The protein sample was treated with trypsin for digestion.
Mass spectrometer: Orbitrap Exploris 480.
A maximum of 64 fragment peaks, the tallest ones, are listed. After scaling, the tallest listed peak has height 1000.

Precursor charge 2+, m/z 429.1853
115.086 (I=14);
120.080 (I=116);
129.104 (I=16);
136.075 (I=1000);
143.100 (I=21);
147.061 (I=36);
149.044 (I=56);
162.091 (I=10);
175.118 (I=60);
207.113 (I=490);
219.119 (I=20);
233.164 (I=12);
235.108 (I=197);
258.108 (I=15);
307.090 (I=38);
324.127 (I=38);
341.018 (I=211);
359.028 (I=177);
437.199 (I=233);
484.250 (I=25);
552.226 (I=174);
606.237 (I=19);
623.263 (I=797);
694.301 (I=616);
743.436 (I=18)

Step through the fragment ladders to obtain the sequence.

Converting the precursor at m/z 429.1853 (2+) to neutral mass gives 856.356 Da.

The y series goes from the C-terminus, and its starting value is water plus a proton (19.018):
y1 175.118: +156.100 = R
y3 437.199: +262.081 = tentatively C(+45.99) + L/I, or D + F, or D + M(+15.99), or M + M, order unknown
y4 552.226: +115.027 = D
y5 623.263: +71.037 = A
y6 694.301: +71.038 = A
From the final y ion to the whole peptide (MH+): 163.06 = Y

That gives YAAD[262.081]R; these steps do not settle the rest.

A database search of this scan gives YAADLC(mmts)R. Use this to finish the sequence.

LC(mmts) weighs 262.081, for the gap of 262.081.
Peptide mass: 856.357 Da (calculated).

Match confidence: 0.99
Peak assignments: 136.08: Y immonium, 175.12: y1, 207.11: a2, 235.11: b2, 258.11: AAD internal, 307.09: y2-NH3, 437.20: y3, 552.23: y4, 606.24: y5-NH3, 623.26: y5, 694.30: y6